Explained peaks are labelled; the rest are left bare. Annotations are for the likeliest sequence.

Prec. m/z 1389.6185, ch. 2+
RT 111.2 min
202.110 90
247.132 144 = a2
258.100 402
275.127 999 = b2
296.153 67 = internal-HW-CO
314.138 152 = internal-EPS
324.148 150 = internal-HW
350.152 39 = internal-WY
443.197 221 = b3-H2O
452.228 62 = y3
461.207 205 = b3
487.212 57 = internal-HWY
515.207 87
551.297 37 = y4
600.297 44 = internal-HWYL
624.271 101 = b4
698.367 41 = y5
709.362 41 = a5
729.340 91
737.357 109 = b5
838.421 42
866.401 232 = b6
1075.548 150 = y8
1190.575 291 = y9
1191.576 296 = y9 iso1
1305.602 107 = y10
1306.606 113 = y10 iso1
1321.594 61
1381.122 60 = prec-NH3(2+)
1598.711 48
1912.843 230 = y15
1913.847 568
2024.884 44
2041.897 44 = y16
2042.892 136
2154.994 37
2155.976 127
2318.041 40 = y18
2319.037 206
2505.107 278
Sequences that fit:
  HHWYLEPSMYES(fo)DVMFFVYNR 0.85
Modifications: formylation on S12; Elemental formula: C130H172N30O35S2; Calculated mass: 2777.2043 Da; Error: +6.5 ppm; Share of listed intensity explained: 65%; Cleavages seen: 11 of 20; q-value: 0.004; Neutral mass: 2777.222 Da

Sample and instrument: The biological material was derived from Bombyx mori. The sample: material: whole animal; time: egg, freshly laid (white); stage: egg. enzyme=trypsin. The mass spectrometer used was Orbitrap Exploris 480, with HCD as the fragmentation method.